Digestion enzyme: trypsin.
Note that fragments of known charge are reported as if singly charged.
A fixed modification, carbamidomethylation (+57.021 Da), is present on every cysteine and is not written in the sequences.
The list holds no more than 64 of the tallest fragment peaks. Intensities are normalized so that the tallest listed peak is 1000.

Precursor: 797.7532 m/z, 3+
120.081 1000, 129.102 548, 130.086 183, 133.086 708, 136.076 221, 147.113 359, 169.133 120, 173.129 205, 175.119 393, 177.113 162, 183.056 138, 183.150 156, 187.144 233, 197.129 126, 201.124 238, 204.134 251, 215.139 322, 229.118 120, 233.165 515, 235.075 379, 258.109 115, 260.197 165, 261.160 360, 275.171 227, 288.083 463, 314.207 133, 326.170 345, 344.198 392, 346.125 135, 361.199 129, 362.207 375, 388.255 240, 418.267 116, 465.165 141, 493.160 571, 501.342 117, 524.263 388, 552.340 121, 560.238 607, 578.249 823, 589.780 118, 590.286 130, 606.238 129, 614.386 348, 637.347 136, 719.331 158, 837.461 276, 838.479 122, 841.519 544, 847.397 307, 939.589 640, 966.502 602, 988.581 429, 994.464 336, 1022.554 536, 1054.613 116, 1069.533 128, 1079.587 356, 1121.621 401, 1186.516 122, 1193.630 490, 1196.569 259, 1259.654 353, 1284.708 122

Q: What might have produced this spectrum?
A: KFEGQEQFLTEDPLDLLLAGK (prob. 0.99)

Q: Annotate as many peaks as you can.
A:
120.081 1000 [F immonium], 129.102 548 [y1-H2O], 130.086 183 [y1-NH3], 133.086 708 [unassigned], 136.076 221 [unassigned], 147.113 359 [y1], 169.133 120 [unassigned], 173.129 205 [unassigned], 175.119 393 [unassigned], 177.113 162 [unassigned], 183.056 138 [unassigned], 183.150 156 [unassigned], 187.144 233 [unassigned], 197.129 126 [unassigned], 201.124 238 [unassigned], 204.134 251 [y2], 215.139 322 [unassigned], 229.118 120 [unassigned], 233.165 515 [unassigned], 235.075 379 [unassigned], 258.109 115 [unassigned], 260.197 165 [unassigned], 261.160 360 [unassigned], 275.171 227 [y3], 288.083 463 [unassigned], 314.207 133 [unassigned], 326.170 345 [int(DPL)], 344.198 392 [int(FLT-H2O)], 346.125 135 [int(TED)], 361.199 129 [unassigned], 362.207 375 [int(FLT)], 388.255 240 [y4], 418.267 116 [unassigned], 465.165 141 [unassigned], 493.160 571 [unassigned], 501.342 117 [y5], 524.263 388 [unassigned], 552.340 121 [int(PLDLL)], 560.238 607 [unassigned], 578.249 823 [unassigned], 589.780 118 [unassigned], 590.286 130 [b5], 606.238 129 [unassigned], 614.386 348 [unassigned], 637.347 136 [unassigned], 719.331 158 [b6], 837.461 276 [unassigned], 838.479 122 [unassigned], 841.519 544 [unassigned], 847.397 307 [b7], 939.589 640 [y9], 966.502 602 [unassigned], 988.581 429 [unassigned], 994.464 336 [b8], 1022.554 536 [unassigned], 1054.613 116 [y10], 1069.533 128 [unassigned], 1079.587 356 [unassigned], 1121.621 401 [unassigned], 1186.516 122 [unassigned], 1193.630 490 [unassigned], 1196.569 259 [unassigned], 1259.654 353 [unassigned], 1284.708 122 [y12]

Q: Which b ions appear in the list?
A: b5, b6, b7 and b8.